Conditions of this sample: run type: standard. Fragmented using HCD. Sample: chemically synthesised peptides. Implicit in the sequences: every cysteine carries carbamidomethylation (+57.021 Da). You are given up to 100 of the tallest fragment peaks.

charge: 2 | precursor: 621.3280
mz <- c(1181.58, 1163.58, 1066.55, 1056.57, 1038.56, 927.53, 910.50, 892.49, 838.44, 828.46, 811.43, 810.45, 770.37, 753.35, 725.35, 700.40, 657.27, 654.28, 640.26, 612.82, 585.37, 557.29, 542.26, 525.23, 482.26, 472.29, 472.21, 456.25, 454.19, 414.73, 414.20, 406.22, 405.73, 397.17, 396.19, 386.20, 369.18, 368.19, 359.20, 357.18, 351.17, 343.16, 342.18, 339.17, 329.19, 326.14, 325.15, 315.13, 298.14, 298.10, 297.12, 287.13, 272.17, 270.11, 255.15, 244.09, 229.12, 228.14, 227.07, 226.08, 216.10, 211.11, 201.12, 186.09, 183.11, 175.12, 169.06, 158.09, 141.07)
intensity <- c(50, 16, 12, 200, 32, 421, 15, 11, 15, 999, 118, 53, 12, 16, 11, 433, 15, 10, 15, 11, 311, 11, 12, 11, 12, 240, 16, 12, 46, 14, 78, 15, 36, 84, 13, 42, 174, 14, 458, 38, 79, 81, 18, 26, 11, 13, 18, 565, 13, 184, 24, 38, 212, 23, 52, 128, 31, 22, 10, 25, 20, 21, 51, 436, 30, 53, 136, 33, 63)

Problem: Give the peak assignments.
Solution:
y1: 175.12
y2: 272.17
y3: 359.20
y4: 472.29
y5: 585.37
y6: 700.40
y7: 828.46
y7++: 414.73
y8: 927.53
y9: 1056.57
b2: 186.09
b3: 315.13
b4: 414.20
b5: 542.26
b7: 770.37
y2-NH3: 255.15
y3-NH3: 342.18
y7-H2O: 810.45
y7-NH3: 811.43
y7-H2O++: 405.73
y8-NH3: 910.50
y9-H2O: 1038.56
b2-NH3: 169.06
b3-H2O: 297.12
b3-NH3: 298.10
b4-H2O: 396.19
b4-NH3: 397.17
b5-NH3: 525.23
b6-NH3: 640.26
b7-NH3: 753.35
a2: 158.09
a3: 287.13
a4: 386.20
parent-NH3++: 612.82
int LS-H2O: 183.11
int LS: 201.12
int EV-H2O: 211.11
int NE-CO: 216.10
int NE-H2O: 226.08
int VQ: 228.14
int EV: 229.12
int NE: 244.09
int NEV-H2O: 325.15
int EVQ-H2O: 339.17
int NEV: 343.16
int EVQ: 357.18
int VQDL: 456.25

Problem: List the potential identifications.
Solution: ANEVQDLLSPR
Confidence: 0.99

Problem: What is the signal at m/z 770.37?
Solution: m/z 770.37 is identified as b7, representing the first 7 residues (ANEVQDL), charge 1+.

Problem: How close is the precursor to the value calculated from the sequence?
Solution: +0.2 ppm, based on a calculated m/z of 621.3279.

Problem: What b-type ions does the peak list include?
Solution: b2, b3, b4, b5 and b7.